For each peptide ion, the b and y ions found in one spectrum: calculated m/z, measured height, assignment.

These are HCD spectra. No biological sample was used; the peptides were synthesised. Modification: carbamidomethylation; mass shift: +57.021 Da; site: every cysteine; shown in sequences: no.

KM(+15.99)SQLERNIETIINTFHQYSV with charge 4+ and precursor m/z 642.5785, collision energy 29
118.09	39	y1
205.12	40	y2
496.24	7	y4
558.80	8	b9^2
623.32	28	b10^2
633.30	9	y5
673.84	83	b11^2
691.36	14	b17^3
730.38	100	b12^2
734.04	61	b18^3
780.37	11	y6
786.92	19	b13^2
788.40	36	b19^3
817.41	26	b20^3
843.95	11	b14^2
968.00	10	b16^2
995.46	25	y8
1036.53	6	b17^2

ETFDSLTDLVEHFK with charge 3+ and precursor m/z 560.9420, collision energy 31
147.11	17	y1
231.10	16	b2
294.18	29	y2
386.72	11	y6^2
431.24	30	y3
444.23	11	y7^2
494.76	55	y8^2
551.30	37	y9^2
560.28	58	y4
580.22	3	b5
594.82	88	y10^2
652.33	100	y11^2
659.35	70	y5
725.86	56	y12^2
772.44	38	y6
776.39	4	y13^2
887.46	71	y7
988.51	92	y8
1101.59	11	y9
1188.63	10	y10

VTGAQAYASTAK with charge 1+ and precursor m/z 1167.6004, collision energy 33
147.11	16	y1
201.12	14	b2
218.15	24	y2
258.14	12	b3
319.20	24	y3
329.18	33	b4
406.23	87	y4
457.24	37	b5
477.27	100	y5
528.28	69	b6
640.33	96	y6
691.34	36	b7
711.37	65	y7
762.38	27	b8
839.43	19	y8
849.41	4	b9
910.46	9	y9
950.46	5	b10
967.48	26	y10
1021.49	3	b11
1068.53	11	y11

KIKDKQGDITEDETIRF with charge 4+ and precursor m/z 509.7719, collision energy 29
166.09	18	y1
218.14	2	y3^2
242.19	5	b2
268.66	11	y4^2
322.19	30	y2
333.18	2	y5^2
370.28	2	b3
371.23	5	b6^2
376.55	6	b10^3
390.70	3	y6^2
419.57	6	b11^3
435.27	62	y3
457.26	10	b8^2
457.91	21	b12^3
500.92	5	b13^3
513.80	32	b9^2
534.61	5	b14^3
536.32	100	y4
564.32	43	b10^2
624.33	6	b16^3
628.85	43	b11^2
665.36	26	y5
686.36	70	b12^2
750.88	32	b13^2
780.39	24	y6
801.40	3	b14^2
909.43	3	y7
913.51	3	b8
1026.59	2	b9

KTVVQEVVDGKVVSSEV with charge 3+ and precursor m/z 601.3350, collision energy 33
118.09	100	y1
230.15	6	b2
247.13	5	y2
278.68	7	b5^2
329.22	11	b3
334.16	3	y3
343.20	16	b6^2
392.73	4	b7^2
421.19	4	y4
428.29	22	b4
442.27	6	b8^2
520.26	2	y5
528.29	4	b10^2
556.35	15	b5
592.34	9	b11^2
619.33	3	y6
641.87	12	b12^2
685.39	59	b6
691.41	6	b13^2
734.92	4	b14^2
778.44	3	b15^2
784.46	34	b7
804.45	7	y8
842.96	4	b16^2
883.52	12	b8
919.47	12	y9
998.55	7	b9
1018.54	7	y10
1055.57	5	b10
1183.67	3	b11

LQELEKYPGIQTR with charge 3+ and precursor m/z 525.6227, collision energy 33
175.12	3	y1
202.62	1	y3^2
242.15	27	b2
276.17	3	y2
336.20	32	y6^2
371.19	9	b3
404.23	12	y3
417.73	4	y7^2
452.74	1	b7^2
481.77	7	y8^2
484.28	2	b4
501.27	1	b8^2
517.31	5	y4
546.30	4	y9^2
574.33	19	y5
586.32	1	b10^2
602.84	6	y10^2
613.32	2	b5
650.35	1	b11^2
667.36	22	y11^2
671.38	100	y6
731.39	5	y12^2
741.41	1	b6
834.45	24	y7
904.48	2	b7
962.54	6	y8
1058.55	1	b9
1091.58	3	y9
1204.67	1	y10